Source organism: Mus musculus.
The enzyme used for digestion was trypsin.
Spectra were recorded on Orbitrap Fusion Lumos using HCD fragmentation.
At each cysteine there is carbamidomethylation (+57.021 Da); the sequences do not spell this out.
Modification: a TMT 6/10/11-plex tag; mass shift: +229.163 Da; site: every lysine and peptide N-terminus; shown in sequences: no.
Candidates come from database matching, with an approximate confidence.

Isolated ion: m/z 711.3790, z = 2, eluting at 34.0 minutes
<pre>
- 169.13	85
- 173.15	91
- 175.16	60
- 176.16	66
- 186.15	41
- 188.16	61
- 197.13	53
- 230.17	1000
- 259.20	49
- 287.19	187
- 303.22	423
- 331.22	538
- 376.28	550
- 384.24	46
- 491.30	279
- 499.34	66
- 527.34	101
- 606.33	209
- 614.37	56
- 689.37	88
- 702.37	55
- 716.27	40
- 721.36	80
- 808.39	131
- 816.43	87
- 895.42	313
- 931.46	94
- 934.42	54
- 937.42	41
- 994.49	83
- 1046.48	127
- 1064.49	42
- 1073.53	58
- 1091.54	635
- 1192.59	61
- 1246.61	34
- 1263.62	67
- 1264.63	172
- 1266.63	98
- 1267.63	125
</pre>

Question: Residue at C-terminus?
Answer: That is lysine (K).

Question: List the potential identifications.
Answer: TPVSSDDDK, probability 99%

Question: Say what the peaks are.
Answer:
whole tag 230.17
y8 1091.54
y1 376.28
b1 331.22
a1 303.22
y6 895.42
y2 491.30
y3 606.33
y5 808.39
b8 1046.48
b3 527.34
b7 931.46
b6 816.43
internal-PV-28 169.13
y7 994.49
y4 721.36
a3 499.34
y8-18 1073.53
b4 614.37
prec-18^2 702.37
internal-PV 197.13

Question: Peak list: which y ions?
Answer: y1, y2, y3, y4, y5, y6, y7 and y8.